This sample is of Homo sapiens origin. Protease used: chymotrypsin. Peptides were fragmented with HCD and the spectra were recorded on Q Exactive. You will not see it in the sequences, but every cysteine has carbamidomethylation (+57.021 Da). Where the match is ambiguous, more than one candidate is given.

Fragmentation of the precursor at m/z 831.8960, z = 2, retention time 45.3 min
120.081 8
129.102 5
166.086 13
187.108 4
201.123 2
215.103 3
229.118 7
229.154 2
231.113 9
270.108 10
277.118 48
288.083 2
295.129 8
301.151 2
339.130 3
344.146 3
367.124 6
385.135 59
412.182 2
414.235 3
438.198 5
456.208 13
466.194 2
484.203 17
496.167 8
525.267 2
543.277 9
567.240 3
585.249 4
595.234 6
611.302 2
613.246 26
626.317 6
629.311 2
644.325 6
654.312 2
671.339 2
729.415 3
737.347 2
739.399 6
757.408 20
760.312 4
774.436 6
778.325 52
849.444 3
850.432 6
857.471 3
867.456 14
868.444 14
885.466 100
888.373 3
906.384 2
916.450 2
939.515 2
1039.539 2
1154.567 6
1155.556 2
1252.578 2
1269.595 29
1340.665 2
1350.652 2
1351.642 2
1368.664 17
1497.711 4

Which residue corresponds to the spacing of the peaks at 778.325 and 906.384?
Gap of 128.059 observed, consistent with residue mass 128.059 for glutamine (Q).

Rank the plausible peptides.
KGDLETLQPGDDVEF
Conf.: secure

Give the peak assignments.
166.09: y1
295.13: y2
778.33: y7
906.38: y8
301.15: b3
414.24: b4
543.28: b5
644.33: b6
757.41: b7
885.47: b8
1039.54: b10
1154.57: b11
1269.60: b12
1368.66: b13
1497.71: b14
277.12: y2-H2O
760.31: y7-H2O
888.37: y8-H2O
525.27: b5-H2O
626.32: b6-H2O
739.40: b7-H2O
867.46: b8-H2O
868.44: b8-NH3
1252.58: b12-NH3
1350.65: b13-H2O
1351.64: b13-NH3
729.42: a7
857.47: a8
1340.67: a13
187.11: internal-DV-CO
201.12: internal-DL-CO
215.10: internal-DV
229.12: internal-DL
270.11: internal-PGD
288.08: internal-GDD
344.15: internal-DVE
385.14: internal-PGDD
484.20: internal-PGDDV
613.25: internal-PGDDVE
120.08: immonium F

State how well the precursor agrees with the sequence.
We calculate m/z 831.8965, so the error is -0.6 ppm.

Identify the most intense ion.
At m/z 885.466 the ion is b8, which denotes the first 8 residues (KGDLETLQ), charge 1+.